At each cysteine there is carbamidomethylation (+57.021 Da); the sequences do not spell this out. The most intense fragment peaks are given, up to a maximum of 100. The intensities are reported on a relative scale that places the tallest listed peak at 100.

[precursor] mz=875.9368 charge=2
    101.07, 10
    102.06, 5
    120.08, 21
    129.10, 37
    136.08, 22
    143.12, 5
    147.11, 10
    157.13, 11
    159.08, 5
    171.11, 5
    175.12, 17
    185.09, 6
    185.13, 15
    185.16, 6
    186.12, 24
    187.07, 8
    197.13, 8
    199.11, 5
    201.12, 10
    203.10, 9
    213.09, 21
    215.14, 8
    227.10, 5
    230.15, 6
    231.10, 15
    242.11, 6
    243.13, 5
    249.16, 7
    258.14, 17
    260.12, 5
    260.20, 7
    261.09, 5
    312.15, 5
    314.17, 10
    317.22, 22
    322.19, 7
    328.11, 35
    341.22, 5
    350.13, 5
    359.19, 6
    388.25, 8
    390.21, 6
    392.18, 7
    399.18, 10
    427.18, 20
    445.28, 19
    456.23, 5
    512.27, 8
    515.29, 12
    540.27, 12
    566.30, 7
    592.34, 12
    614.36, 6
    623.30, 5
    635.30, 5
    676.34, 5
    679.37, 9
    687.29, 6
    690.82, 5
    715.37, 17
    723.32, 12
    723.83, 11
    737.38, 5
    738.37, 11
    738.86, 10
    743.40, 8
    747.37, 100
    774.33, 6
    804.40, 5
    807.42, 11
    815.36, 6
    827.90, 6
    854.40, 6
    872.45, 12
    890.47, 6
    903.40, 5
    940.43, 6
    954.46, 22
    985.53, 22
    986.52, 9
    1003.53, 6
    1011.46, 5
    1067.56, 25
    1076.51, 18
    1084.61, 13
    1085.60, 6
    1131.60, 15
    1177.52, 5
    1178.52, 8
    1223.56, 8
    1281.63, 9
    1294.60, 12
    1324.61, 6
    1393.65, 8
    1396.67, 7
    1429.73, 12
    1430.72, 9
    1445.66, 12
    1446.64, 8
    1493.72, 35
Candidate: SGIPDDVLM[+15.9949]QSFGAGKL
Estimated confidence: 99%
Also possible: -
Mods: oxidation on M9
Chemical formula: C76H123N19O26S
Precursor mass error: -1.0 ppm
Bonds covered: 12 of 16
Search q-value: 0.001
Observed mass: 1749.859 Da
Termini: one end was not made by the enzyme
Order not shown by the fragments: S1-I3, D6-V7, K16-L17
Fragment matches:
- 101.07: imm(Q)
- 120.08: imm(F)
- 230.15: a3
- 258.14: b3
- 260.20: y2
- 317.22: y3
- 328.11: int. PDD
- 388.25: y4
- 427.18: int. PDDV
- 445.28: y5
- 592.34: y6
- 679.37: y7
- 687.29: int. PDDVLM[+15.9949]
- 715.37: y14-64(2+)
- 738.37: y14-18(2+)
- 738.86: y14-17(2+)
- 747.37: y14(2+)
- 807.42: y8
- 890.47: y9-64
- 954.46: y9
- 1067.56: y10
- 1281.63: y12
- 1396.67: y13
- 1493.72: y14

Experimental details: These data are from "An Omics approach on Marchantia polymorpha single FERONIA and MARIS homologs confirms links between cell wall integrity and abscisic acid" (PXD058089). Species sampled: Marchantia polymorpha. Sample conditions: run type: fraction series; material: thallus with rhizoids; pooled conditions: Tak-1, Tak-2, Mpfer-1, Mpmri-1; extract: strong cation exchange fractionation; fraction: SCX fraction 6. Cleavage enzyme: trypsin. The peptide ions were fragmented by HCD; the mass spectrometer was Q Exactive Plus.